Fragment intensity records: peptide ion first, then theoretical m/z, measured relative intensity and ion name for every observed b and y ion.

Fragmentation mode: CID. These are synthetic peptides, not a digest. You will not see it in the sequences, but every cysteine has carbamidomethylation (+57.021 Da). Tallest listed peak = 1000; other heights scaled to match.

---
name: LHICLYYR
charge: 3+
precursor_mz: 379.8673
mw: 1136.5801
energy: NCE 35
mz_array: [126.079, 175.119, 182.621, 338.182, 364.234, 400.710, 444.226, 482.241, 501.246, 512.755, 524.265, 614.330, 637.349, 774.360, 800.412]
intensity_array: [1, 18, 1, 1000, 45, 10, 35, 24, 970, 7, 506, 77, 463, 1, 15]
annotation: ["b2^2+", "y1", "b3^2+", "y2", "b3", "b6^2+", "y6^2+", "b7^2+", "y3", "y7^2+", "b4", "y4", "b5", "y5", "b6"]

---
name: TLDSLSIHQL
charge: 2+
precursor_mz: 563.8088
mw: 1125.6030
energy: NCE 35
mz_array: [215.139, 260.160, 299.171, 330.166, 355.713, 397.219, 399.229, 417.198, 434.232, 456.743, 498.261, 510.303, 513.285, 530.282, 597.336, 617.314, 710.420, 730.398, 797.452, 867.457, 912.479, 995.516, 1025.563]
intensity_array: [227, 32, 1, 141, 4, 363, 48, 77, 5, 25, 82, 195, 65, 176, 811, 63, 147, 51, 241, 70, 1000, 17, 5]
annotation: ["b2", "y2", "y5^2+", "b3", "y6^2+", "y3", "y7^2+", "b4", "b8^2+", "y8^2+", "b9^2+", "y4", "y9^2+", "b5", "y5", "b6", "y6", "b7", "y7", "b8", "y8", "b9", "y9"]

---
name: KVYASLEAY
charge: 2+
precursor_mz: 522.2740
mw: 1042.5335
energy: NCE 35
mz_array: [182.081, 228.171, 253.118, 331.697, 382.161, 391.234, 396.219, 431.737, 462.271, 495.245, 549.303, 582.277, 653.314, 662.387, 791.430, 816.377, 862.467, 915.446]
intensity_array: [337, 20, 234, 1, 68, 88, 38, 200, 121, 114, 118, 88, 85, 150, 524, 58, 1000, 2]
annotation: ["y1", "b2", "y2", "b6^2+", "y3", "b3", "b7^2+", "b8^2+", "b4", "y4", "b5", "y5", "y6", "b6", "b7", "y7", "b8", "y8"]

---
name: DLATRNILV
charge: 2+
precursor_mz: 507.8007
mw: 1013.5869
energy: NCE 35
mz_array: [229.118, 231.170, 300.155, 336.177, 344.254, 358.227, 392.719, 393.745, 401.203, 449.261, 458.297, 557.304, 614.398, 671.347, 715.446, 784.431, 786.483, 897.515, 899.567]
intensity_array: [46, 108, 21, 1, 5, 1, 144, 19, 9, 1000, 10, 20, 17, 18, 52, 299, 85, 121, 3]
annotation: ["b2", "y2", "b3", "b6^2+", "y3", "y6^2+", "b7^2+", "y7^2+", "b4", "b8^2+", "y4", "b5", "y5", "b6", "y6", "b7", "y7", "b8", "y8"]

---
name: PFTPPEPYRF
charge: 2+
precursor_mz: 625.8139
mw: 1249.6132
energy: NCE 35
mz_array: [245.128, 322.187, 346.176, 356.177, 404.703, 443.229, 453.229, 503.753, 540.282, 543.274, 577.287, 582.303, 669.324, 711.346, 766.377, 808.399, 905.452, 929.440, 1006.499, 1085.542, 1153.568]
intensity_array: [199, 11, 384, 2, 67, 7, 1000, 272, 3, 57, 4, 161, 55, 62, 1, 229, 878, 4, 294, 1, 18]
annotation: ["b2", "y2", "b3", "y5^2+", "y6^2+", "b4", "y7^2+", "y8^2+", "b5", "b9^2+", "y9^2+", "y4", "b6", "y5", "b7", "y6", "y7", "b8", "y8", "b9", "y9"]

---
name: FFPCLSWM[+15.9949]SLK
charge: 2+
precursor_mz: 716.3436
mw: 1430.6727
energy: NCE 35
mz_array: [260.197, 295.144, 340.675, 347.229, 384.191, 392.197, 494.264, 552.228, 569.275, 642.809, 665.312, 680.344, 752.344, 767.376, 880.460, 938.423, 1040.490, 1085.458, 1137.543, 1172.490, 1284.612, 1285.574]
intensity_array: [3, 21, 1, 5, 2, 1, 11, 9, 1000, 17, 21, 27, 12, 33, 17, 12, 13, 8, 144, 1, 5, 10]
annotation: ["y2", "b2", "y5^2+", "y3", "y6^2+", "b3", "y4", "b4", "y9^2+", "y10^2+", "b5", "y5", "b6", "y6", "y7", "b7", "y8", "b8", "y9", "b9", "y10", "b10"]

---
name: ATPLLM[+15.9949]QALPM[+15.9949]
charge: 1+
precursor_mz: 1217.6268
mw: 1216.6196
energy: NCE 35
mz_array: [376.190, 447.227, 496.313, 575.286, 643.348, 722.321, 771.407, 835.405, 842.444, 948.489, 955.528, 1045.542, 1052.581, 1146.590]
intensity_array: [3, 1, 3, 6, 8, 9, 37, 8, 131, 1, 1000, 89, 34, 3]
annotation: ["y3", "y4", "b5", "y5", "b6", "y6", "b7", "y7", "b8", "y8", "b9", "y9", "b10", "y10"]

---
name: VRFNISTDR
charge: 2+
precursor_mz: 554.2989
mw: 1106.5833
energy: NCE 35
mz_array: [175.119, 256.177, 259.148, 290.146, 353.180, 359.206, 391.194, 403.245, 409.730, 467.243, 478.226, 504.765, 517.288, 591.310, 630.372, 705.353, 717.404, 818.452, 852.421, 933.479]
intensity_array: [327, 98, 2, 19, 6, 10, 41, 14, 3, 5, 221, 60, 81, 105, 175, 131, 117, 90, 463, 1000]
annotation: ["y1", "b2", "b4^2+", "y2", "y6^2+", "b6^2+", "y3", "b3", "b7^2+", "b8^2+", "y4", "y8^2+", "b4", "y5", "b5", "y6", "b6", "b7", "y7", "b8"]

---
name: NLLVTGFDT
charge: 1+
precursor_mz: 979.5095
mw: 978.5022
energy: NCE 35
mz_array: [341.218, 382.161, 439.182, 440.287, 540.230, 541.334, 598.356, 639.298, 745.424, 752.383, 860.451, 865.467]
intensity_array: [302, 23, 24, 317, 695, 290, 197, 457, 1000, 282, 801, 30]
annotation: ["b3", "y3", "y4", "b4", "y5", "b5", "b6", "y6", "b7", "y7", "b8", "y8"]

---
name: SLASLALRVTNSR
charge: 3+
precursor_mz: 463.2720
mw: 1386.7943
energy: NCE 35
mz_array: [175.119, 201.123, 239.124, 262.151, 272.160, 359.193, 366.709, 376.194, 406.753, 423.251, 458.770, 472.277, 477.242, 506.811, 515.312, 543.314, 558.828, 563.833, 576.310, 594.346, 607.349, 650.888, 812.499, 911.567, 1012.615]
intensity_array: [1, 86, 1, 1, 17, 6, 8, 5, 20, 20, 24, 3, 13, 5, 31, 4, 78, 2, 15, 1000, 1, 3, 2, 1, 1]
annotation: ["y1", "b2", "y4^2+", "y2", "b3", "b4", "y6^2+", "y3", "b8^2+", "y7^2+", "y8^2+", "b5", "y4", "b10^2+", "y9^2+", "b6", "y10^2+", "b11^2+", "y5", "y11^2+", "b12^2+", "y12^2+", "b8", "b9", "b10"]

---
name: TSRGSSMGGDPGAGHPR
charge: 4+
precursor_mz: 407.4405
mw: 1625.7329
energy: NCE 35
mz_array: [137.082, 156.089, 173.098, 175.119, 189.087, 201.608, 205.119, 231.126, 233.630, 245.124, 269.148, 269.468, 272.172, 288.475, 288.640, 297.659, 307.483, 345.188, 346.185, 351.163, 354.161, 380.173, 382.671, 409.184, 409.231, 411.182, 428.191, 432.210, 452.530, 460.720, 466.252, 468.696, 480.225, 484.881, 489.242, 509.236, 517.222, 526.241, 537.289, 545.733, 569.757, 576.274, 581.251, 594.311, 609.762, 613.273, 678.292, 691.363, 707.314, 763.350, 764.336, 806.390, 821.357, 920.433, 936.384]
intensity_array: [1, 1, 3, 4, 5, 4, 2, 28, 5, 8, 13, 13, 31, 9, 9, 7, 126, 196, 621, 127, 95, 35, 20, 1, 1, 1, 2, 102, 5, 1000, 24, 157, 40, 5, 36, 39, 13, 67, 10, 12, 11, 62, 4, 8, 2, 1, 1, 13, 31, 1, 2, 1, 1, 1, 3]
annotation: ["y3^3+", "y4^3+", "b3^2+", "y1", "b2", "b4^2+", "y3^2+", "y7^3+", "y4^2+", "b5^2+", "y5^2+", "y8^3+", "y2", "y9^3+", "b6^2+", "y6^2+", "y10^3+", "b3", "y7^2+", "y11^3+", "b7^2+", "y12^3+", "b8^2+", "y13^3+", "y3", "b9^2+", "y14^3+", "y9^2+", "b15^3+", "y10^2+", "y4", "b10^2+", "y15^3+", "b16^3+", "b5", "y16^3+", "b11^2+", "y11^2+", "y5", "b12^2+", "y12^2+", "b6", "b13^2+", "y6", "b14^2+", "y13^2+", "b15^2+", "y7", "b7", "y16^2+", "b8", "y8", "b9", "y10", "b10"]

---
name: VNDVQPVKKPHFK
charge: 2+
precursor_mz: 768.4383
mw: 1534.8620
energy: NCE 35
mz_array: [294.181, 329.146, 428.214, 431.240, 442.279, 490.806, 528.293, 553.322, 554.835, 556.273, 604.369, 621.851, 653.325, 656.388, 661.883, 695.385, 718.904, 752.394, 784.483, 880.489, 883.551, 980.604, 1008.584, 1105.636, 1108.663, 1207.731, 1242.695, 1322.758, 1389.764, 1436.801]
intensity_array: [85, 398, 108, 42, 77, 98, 385, 35, 16, 101, 297, 113, 65, 174, 48, 234, 101, 91, 104, 35, 31, 1000, 248, 6, 72, 122, 76, 9, 12, 6]
annotation: ["y2", "b3", "b4", "y3", "y7^2+", "y8^2+", "y4", "b10^2+", "y9^2+", "b5", "y10^2+", "b11^2+", "b6", "y5", "y11^2+", "b12^2+", "y12^2+", "b7", "y6", "b8", "y7", "y8", "b9", "b10", "y9", "y10", "b11", "y11", "b12", "y12"]

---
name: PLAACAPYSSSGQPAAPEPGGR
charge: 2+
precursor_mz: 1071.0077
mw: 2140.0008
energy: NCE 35
mz_array: [353.218, 386.215, 513.249, 515.257, 562.278, 584.286, 612.310, 649.310, 681.339, 683.347, 730.842, 754.384, 779.368, 814.887, 844.402, 851.437, 894.902, 930.421, 931.434, 965.939, 979.496, 1018.466, 1022.481, 1036.517, 1105.498, 1123.549, 1162.520, 1210.581, 1290.578, 1297.613, 1387.631, 1458.668, 1460.676, 1529.705, 1557.729, 1626.758, 1628.766, 1755.801, 1788.797, 1852.853, 1859.834, 1909.875, 1930.871, 1966.896]
intensity_array: [26, 273, 57, 19, 4, 175, 753, 4, 10, 250, 2, 45, 49, 16, 64, 1000, 9, 22, 77, 17, 41, 40, 6, 97, 28, 105, 19, 132, 469, 141, 10, 143, 42, 448, 638, 7, 155, 151, 51, 3, 16, 4, 6, 12]
annotation: ["b4", "y4", "b5", "y5", "y12^2+", "b6", "y6", "y14^2+", "b7", "y7", "y15^2+", "y8", "y16^2+", "y17^2+", "b8", "y9", "y18^2+", "y19^2+", "b9", "y20^2+", "y10", "b10", "y21^2+", "y11", "b11", "y12", "b12", "y13", "b13", "y14", "b14", "b15", "y15", "b16", "y16", "b17", "y17", "b18", "y18", "b19", "y19", "b20", "y20", "b21"]

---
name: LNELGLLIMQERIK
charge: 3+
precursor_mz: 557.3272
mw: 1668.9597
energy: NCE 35
mz_array: [208.653, 228.134, 260.197, 337.203, 357.177, 402.723, 416.298, 459.265, 470.261, 515.807, 527.282, 572.350, 600.860, 640.366, 657.402, 673.399, 705.892, 721.924, 753.451, 762.434, 778.945, 804.440, 866.535, 917.524, 997.575, 1030.608, 1143.692, 1200.713, 1254.676, 1410.777]
intensity_array: [2, 77, 2, 1, 49, 8, 5, 18, 31, 48, 10, 36, 738, 5, 329, 3, 7, 1000, 7, 12, 385, 5, 3, 2, 1, 1, 1, 1, 1, 1]
annotation: ["y3^2+", "b2", "y2", "y5^2+", "b3", "y6^2+", "y3", "y7^2+", "b4", "y8^2+", "b5", "y9^2+", "y10^2+", "b6", "y11^2+", "y5", "b12^2+", "y12^2+", "b7", "b13^2+", "y13^2+", "y6", "b8", "y7", "b9", "y8", "y9", "y10", "b11", "b12"]